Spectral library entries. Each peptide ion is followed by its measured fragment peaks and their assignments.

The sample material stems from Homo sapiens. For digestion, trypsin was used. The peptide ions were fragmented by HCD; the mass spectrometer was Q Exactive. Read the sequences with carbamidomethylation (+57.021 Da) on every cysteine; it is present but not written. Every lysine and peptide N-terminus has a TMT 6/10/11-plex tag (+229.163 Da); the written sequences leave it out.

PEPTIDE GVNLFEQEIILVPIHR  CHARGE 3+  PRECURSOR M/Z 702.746
pico 1259.682 intens. 3 [b_9]
pico 1146.599 intens. 30 [b_8]
pico 1118.604 intens. 8 [a_8]
pico 1089.678 intens. 4 [y_9]
pico 1017.555 intens. 15 [b_7]
pico 996.987 intens. 4
pico 960.636 intens. 19 [y_8]
pico 906.527 intens. 3
pico 889.499 intens. 40 [b_6]
pico 861.506 intens. 4 [a_6]
pico 847.551 intens. 44 [y_7]
pico 787.975 intens. 4
pico 762.379 intens. 7
pico 760.455 intens. 56 [b_5]
pico 734.467 intens. 49 [y_6]
pico 733.410 intens. 8
pico 732.457 intens. 15 [a_5]
pico 628.387 intens. 7
pico 621.383 intens. 34 [y_5]
pico 620.323 intens. 5
pico 613.387 intens. 100 [b_4]
pico 604.361 intens. 4 [y_5-17]
pico 600.390 intens. 4
pico 585.392 intens. 26 [a_4]
pico 573.802 intens. 10
pico 548.284 intens. 3
pico 522.314 intens. 59 [y_4]
pico 505.287 intens. 20 [y_4-17]
pico 500.303 intens. 63 [b_3]
pico 473.255 intens. 3
pico 472.307 intens. 3 [a_3]
pico 462.282 intens. 8
pico 458.283 intens. 3
pico 445.252 intens. 9
pico 425.260 intens. 3 [y_3]
pico 386.260 intens. 10 [b_2]
pico 380.731 intens. 12
pico 376.275 intens. 21
pico 358.264 intens. 4 [a_2]
pico 352.114 intens. 4
pico 343.254 intens. 12
pico 312.178 intens. 9 [y_2]
pico 295.151 intens. 16 [y_2-17]
pico 287.192 intens. 3 [b_1]
pico 279.144 intens. 3
pico 277.118 intens. 13 [int FE]
pico 258.109 intens. 25 [int EQ]
pico 252.145 intens. 14
pico 248.180 intens. 30
pico 243.133 intens. 4 [int EI]
pico 241.082 intens. 12
pico 240.098 intens. 21 [int EQ-18]
pico 230.170 intens. 38 [intact tag]
pico 227.175 intens. 11 [int II]
pico 215.139 intens. 4 [int EI-28]
pico 213.087 intens. 4
pico 199.180 intens. 12 [int II-28]
pico 188.159 intens. 3
pico 183.149 intens. 4
pico 175.119 intens. 35 [y_1]
pico 159.091 intens. 8
pico 158.092 intens. 8 [y_1-17]
pico 136.076 intens. 13
pico 120.081 intens. 58 [imm. F]
ID confidence: 0.99

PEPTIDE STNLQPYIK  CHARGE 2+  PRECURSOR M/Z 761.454
pico 1366.780 intens. 7
pico 1365.765 intens. 6
pico 1364.780 intens. 8
pico 1363.767 intens. 5
pico 1350.777 intens. 7
pico 1069.780 intens. 6
pico 1033.558 intens. 9 [b_7]
pico 860.509 intens. 14 [y_5-17]
pico 773.436 intens. 64 [b_5]
pico 752.940 intens. 17 [precursor-17(2+)]
pico 749.475 intens. 89 [y_4]
pico 745.439 intens. 15 [a_5]
pico 677.357 intens. 4
pico 662.403 intens. 23
pico 652.423 intens. 8 [y_3]
pico 645.378 intens. 48 [b_4]
pico 617.381 intens. 27 [a_4]
pico 600.363 intens. 4
pico 592.351 intens. 5
pico 532.291 intens. 60 [b_3]
pico 503.302 intens. 19
pico 489.360 intens. 25 [y_2]
pico 488.726 intens. 4
pico 436.904 intens. 4
pico 418.250 intens. 15 [b_2]
pico 412.183 intens. 5
pico 380.046 intens. 3
pico 376.276 intens. 73 [y_1]
pico 363.583 intens. 4
pico 344.754 intens. 4
pico 343.254 intens. 4
pico 331.218 intens. 3
pico 317.202 intens. 21 [b_1]
pico 311.138 intens. 3
pico 304.996 intens. 4
pico 290.065 intens. 3
pico 289.207 intens. 8 [a_1]
pico 280.707 intens. 4
pico 261.123 intens. 6 [int PY]
pico 248.181 intens. 33
pico 230.170 intens. 100 [intact tag]
pico 219.652 intens. 3
pico 216.099 intens. 3 [int TN]
pico 214.351 intens. 3
pico 212.172 intens. 3
pico 193.479 intens. 3
pico 188.160 intens. 6
pico 187.871 intens. 3
pico 186.153 intens. 4
pico 180.055 intens. 4
pico 175.156 intens. 4
pico 175.119 intens. 7
pico 173.149 intens. 5
pico 137.692 intens. 3
pico 136.076 intens. 6 [imm. Y]
pico 123.091 intens. 2
pico 121.993 intens. 2
pico 120.081 intens. 4
ID confidence: 0.99

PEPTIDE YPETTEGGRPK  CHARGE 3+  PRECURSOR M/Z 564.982
pico 1384.697 intens. 5
pico 1300.705 intens. 6 [y_10]
pico 1203.652 intens. 3 [y_9]
pico 1146.591 intens. 11
pico 1143.578 intens. 9
pico 1142.580 intens. 3
pico 1081.534 intens. 4
pico 1074.609 intens. 5 [y_8]
pico 950.466 intens. 8 [b_6]
pico 943.451 intens. 3
pico 872.513 intens. 4 [y_6]
pico 828.383 intens. 5
pico 821.424 intens. 4 [b_5]
pico 803.412 intens. 4 [b_5-18]
pico 768.907 intens. 16
pico 768.408 intens. 15
pico 767.911 intens. 6
pico 759.895 intens. 4
pico 743.472 intens. 5 [y_5]
pico 732.388 intens. 7
pico 726.446 intens. 8 [y_5-17]
pico 720.375 intens. 7 [b_4]
pico 702.366 intens. 4 [b_4-18]
pico 701.418 intens. 6
pico 700.414 intens. 5
pico 676.372 intens. 4
pico 670.398 intens. 3
pico 669.424 intens. 4 [y_4-17]
pico 668.341 intens. 4
pico 662.376 intens. 4
pico 650.856 intens. 80 [y_10(2+)]
pico 649.334 intens. 3
pico 641.851 intens. 5 [y_10-18(2+)]
pico 619.329 intens. 13 [b_3]
pico 602.332 intens. 4 [y_9(2+)]
pico 593.847 intens. 5
pico 591.335 intens. 4 [a_3]
pico 589.353 intens. 3
pico 550.304 intens. 7
pico 544.366 intens. 3
pico 537.808 intens. 11 [y_8(2+)]
pico 495.286 intens. 6
pico 473.328 intens. 51 [y_2]
pico 472.326 intens. 3
pico 402.211 intens. 3
pico 393.233 intens. 37 [b_1]
pico 376.276 intens. 24 [y_1]
pico 372.240 intens. 30 [y_5(2+)]
pico 365.238 intens. 26 [a_1]
pico 331.218 intens. 3
pico 328.150 intens. 5 [int PET]
pico 254.125 intens. 4
pico 248.181 intens. 38
pico 237.168 intens. 5 [y_2(2+)]
pico 230.170 intens. 100 [intact tag]
pico 229.166 intens. 3
pico 227.102 intens. 10 [int PE]
pico 199.108 intens. 7 [int PE-28]
pico 188.159 intens. 6
pico 186.153 intens. 4
pico 176.160 intens. 5
pico 175.156 intens. 3
pico 173.149 intens. 4
pico 136.076 intens. 7 [imm. Y]
ID confidence: 0.99

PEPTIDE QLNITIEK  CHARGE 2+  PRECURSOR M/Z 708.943
pico 1262.770 intens. 18
pico 1261.777 intens. 9
pico 1259.756 intens. 23
pico 1258.756 intens. 9
pico 1245.737 intens. 2
pico 1242.727 intens. 2
pico 1187.726 intens. 5
pico 1087.611 intens. 5
pico 1059.658 intens. 10 [y_7]
pico 1041.615 intens. 7 [b_7]
pico 946.577 intens. 12 [y_6]
pico 912.576 intens. 6 [b_6]
pico 894.566 intens. 4 [b_6-18]
pico 842.515 intens. 2
pico 832.535 intens. 10 [y_5]
pico 812.909 intens. 2
pico 799.489 intens. 17 [b_5]
pico 781.478 intens. 4 [b_5-18]
pico 732.404 intens. 4
pico 719.451 intens. 26 [y_4]
pico 700.432 intens. 11 [precursor-17(2+)]
pico 698.441 intens. 15 [b_4]
pico 670.444 intens. 9 [a_4]
pico 618.402 intens. 17 [y_3]
pico 607.363 intens. 2
pico 601.346 intens. 6
pico 585.356 intens. 34 [b_3]
pico 577.356 intens. 5
pico 557.361 intens. 4 [a_3]
pico 555.410 intens. 2
pico 510.268 intens. 8
pico 505.318 intens. 21 [y_2]
pico 488.253 intens. 2
pico 487.309 intens. 2 [y_2-18]
pico 471.313 intens. 18 [b_2]
pico 444.303 intens. 4
pico 443.317 intens. 7 [a_2]
pico 442.322 intens. 7
pico 376.276 intens. 42 [y_1]
pico 359.213 intens. 3
pico 358.229 intens. 46 [b_1]
pico 351.203 intens. 2
pico 343.253 intens. 6
pico 331.219 intens. 6
pico 330.234 intens. 16 [a_1]
pico 329.239 intens. 8
pico 315.260 intens. 4
pico 301.244 intens. 7
pico 248.181 intens. 20
pico 247.197 intens. 5
pico 230.170 intens. 100 [intact tag]
pico 228.134 intens. 6 [int LN]
pico 188.160 intens. 7
pico 187.145 intens. 2
pico 186.153 intens. 6
pico 176.160 intens. 6
pico 175.156 intens. 2
pico 175.119 intens. 14
pico 173.149 intens. 8
pico 169.097 intens. 6
pico 158.092 intens. 2
pico 141.102 intens. 4
pico 136.076 intens. 5
pico 120.081 intens. 8
ID confidence: 0.99

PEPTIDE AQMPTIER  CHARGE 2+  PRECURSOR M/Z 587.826
pico 1020.526 intens. 51
pico 1019.526 intens. 40
pico 1017.516 intens. 53
pico 1016.517 intens. 34
pico 1002.507 intens. 4
pico 1000.513 intens. 11
pico 945.481 intens. 14
pico 874.438 intens. 13 [y_7]
pico 871.490 intens. 10 [b_6]
pico 857.420 intens. 6 [y_7-17]
pico 843.497 intens. 10 [a_6]
pico 814.338 intens. 7
pico 803.962 intens. 8
pico 802.956 intens. 7
pico 802.459 intens. 3
pico 758.406 intens. 49 [b_5]
pico 746.386 intens. 15 [y_6]
pico 740.396 intens. 23 [b_5-18]
pico 730.411 intens. 9 [a_5]
pico 714.378 intens. 12
pico 657.362 intens. 6 [b_4]
pico 615.345 intens. 29 [y_5]
pico 607.328 intens. 8
pico 598.319 intens. 19 [y_5-17]
pico 578.821 intens. 4 [precursor-18(2+)]
pico 565.813 intens. 7
pico 560.306 intens. 72 [b_3]
pico 532.312 intens. 21 [a_3]
pico 490.319 intens. 7
pico 489.358 intens. 9
pico 472.315 intens. 6
pico 442.249 intens. 7
pico 441.234 intens. 7 [int PTIE]
pico 429.266 intens. 72 [b_2]
pico 402.788 intens. 12
pico 401.272 intens. 14 [a_2]
pico 400.218 intens. 10 [y_3-17]
pico 395.579 intens. 3
pico 376.275 intens. 40
pico 365.238 intens. 9
pico 330.148 intens. 6 [int MPT]
pico 312.191 intens. 6 [int PTI]
pico 304.162 intens. 7 [y_2]
pico 301.207 intens. 34 [b_1]
pico 294.181 intens. 7 [int PTI-18]
pico 287.135 intens. 10 [y_2-17]
pico 273.212 intens. 24 [a_1]
pico 272.171 intens. 7
pico 269.124 intens. 11
pico 248.180 intens. 28
pico 243.133 intens. 7 [int IE]
pico 230.170 intens. 100 [intact tag]
pico 226.119 intens. 6
pico 215.138 intens. 3 [int TI]
pico 199.107 intens. 8 [int PT]
pico 188.159 intens. 12
pico 186.153 intens. 9
pico 181.097 intens. 10 [int PT-18]
pico 175.119 intens. 87 [y_1]
pico 173.149 intens. 9
pico 171.112 intens. 7 [int PT-28]
pico 158.092 intens. 13 [y_1-17]
pico 136.076 intens. 23
pico 133.043 intens. 6
ID confidence: 0.99

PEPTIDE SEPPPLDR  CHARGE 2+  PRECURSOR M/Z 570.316
pico 1131.530 intens. 4
pico 985.504 intens. 18
pico 982.501 intens. 21
pico 965.514 intens. 4 [b_7]
pico 694.387 intens. 57 [y_6]
pico 677.363 intens. 4 [y_6-17]
pico 676.378 intens. 5 [y_6-18]
pico 675.402 intens. 4
pico 666.348 intens. 5
pico 597.335 intens. 6 [y_5]
pico 577.327 intens. 4
pico 543.297 intens. 28 [b_3]
pico 537.305 intens. 12
pico 528.799 intens. 4
pico 526.833 intens. 5
pico 520.276 intens. 6 [int PPPLD]
pico 500.282 intens. 4 [y_4]
pico 487.809 intens. 4
pico 482.277 intens. 4 [y_4-18]
pico 460.253 intens. 4
pico 448.743 intens. 12
pico 446.244 intens. 58 [b_2]
pico 432.215 intens. 3
pico 423.224 intens. 7 [int PPLD]
pico 418.250 intens. 26 [a_2]
pico 416.803 intens. 3
pico 393.234 intens. 5
pico 387.963 intens. 3
pico 386.603 intens. 3
pico 376.276 intens. 23
pico 367.229 intens. 4
pico 344.214 intens. 4
pico 330.181 intens. 3
pico 323.216 intens. 3
pico 322.184 intens. 3
pico 320.678 intens. 6
pico 317.202 intens. 25 [b_1]
pico 311.167 intens. 3
pico 299.193 intens. 4
pico 289.207 intens. 6 [a_1]
pico 273.212 intens. 3
pico 272.152 intens. 13
pico 267.606 intens. 3
pico 248.180 intens. 80
pico 232.140 intens. 26
pico 230.170 intens. 100 [intact tag]
pico 215.139 intens. 6
pico 207.403 intens. 3
pico 195.113 intens. 3
pico 188.160 intens. 3
pico 186.153 intens. 3
pico 181.295 intens. 3
pico 181.097 intens. 3
pico 180.995 intens. 2
pico 175.119 intens. 59 [y_1]
pico 173.149 intens. 3
pico 168.919 intens. 2
pico 158.092 intens. 8 [y_1-17]
pico 155.081 intens. 3
pico 150.196 intens. 2
pico 149.321 intens. 2
pico 136.076 intens. 4
pico 133.043 intens. 5
pico 120.081 intens. 5
ID confidence: 0.95